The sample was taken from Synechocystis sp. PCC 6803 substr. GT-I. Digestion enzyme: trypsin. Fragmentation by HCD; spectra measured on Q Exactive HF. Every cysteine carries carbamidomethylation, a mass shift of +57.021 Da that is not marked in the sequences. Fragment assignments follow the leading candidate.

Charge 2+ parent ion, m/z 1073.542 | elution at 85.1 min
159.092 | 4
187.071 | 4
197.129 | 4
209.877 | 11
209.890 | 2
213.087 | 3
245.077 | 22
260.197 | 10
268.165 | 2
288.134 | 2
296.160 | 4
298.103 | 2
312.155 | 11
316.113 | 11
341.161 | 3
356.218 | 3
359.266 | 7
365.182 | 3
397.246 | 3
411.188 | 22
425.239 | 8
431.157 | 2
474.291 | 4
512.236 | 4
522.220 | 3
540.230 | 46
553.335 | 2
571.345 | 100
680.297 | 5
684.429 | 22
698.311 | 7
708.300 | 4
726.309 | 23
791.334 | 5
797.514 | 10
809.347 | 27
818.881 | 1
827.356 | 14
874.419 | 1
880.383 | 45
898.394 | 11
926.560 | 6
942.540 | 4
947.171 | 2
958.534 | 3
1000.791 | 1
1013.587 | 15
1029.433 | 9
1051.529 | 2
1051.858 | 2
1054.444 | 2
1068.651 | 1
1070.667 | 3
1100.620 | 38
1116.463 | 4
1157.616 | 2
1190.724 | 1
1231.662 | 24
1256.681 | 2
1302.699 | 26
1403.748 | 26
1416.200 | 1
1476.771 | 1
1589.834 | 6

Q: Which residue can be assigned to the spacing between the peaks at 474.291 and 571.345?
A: Taking the difference yields 97.054, in agreement with proline (P), residue mass 97.053.

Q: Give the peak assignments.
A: y2+ +LK = 260.197, y3+ +V = 359.266, y4+ +D = 474.291, y5+ +P = 571.345, y6+ +L = 684.429, y7+ +L = 797.514, y8+ +E = 926.560, y9+ +S = 1013.587, y10+ +S = 1100.620, y11+ +M = 1231.662, y12+ +A = 1302.699, y13+ +T = 1403.748, y14+ +W = 1589.834, y5-H2O+ = 553.335, b3-NH3+ = 296.160, b4-NH3+ = 411.188, b5-NH3+ = 540.230, b6-NH3+ = 726.309, b7-NH3+ = 827.356, b8-NH3+ = 898.394, b9-NH3+ = 1029.433, b10-NH3+ = 1116.463, int AD = 187.071, int PD = 213.087, int DE = 245.077, int WT = 288.134, int ADE-H2O = 298.103, int PDV = 312.155, int ADE = 316.113, int ELL = 356.218, int LPDV = 425.239, int DEW = 431.157, immonium W = 159.092

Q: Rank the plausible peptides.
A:
1) QLADEWTAMSSELLPDVLK (firm, 99%)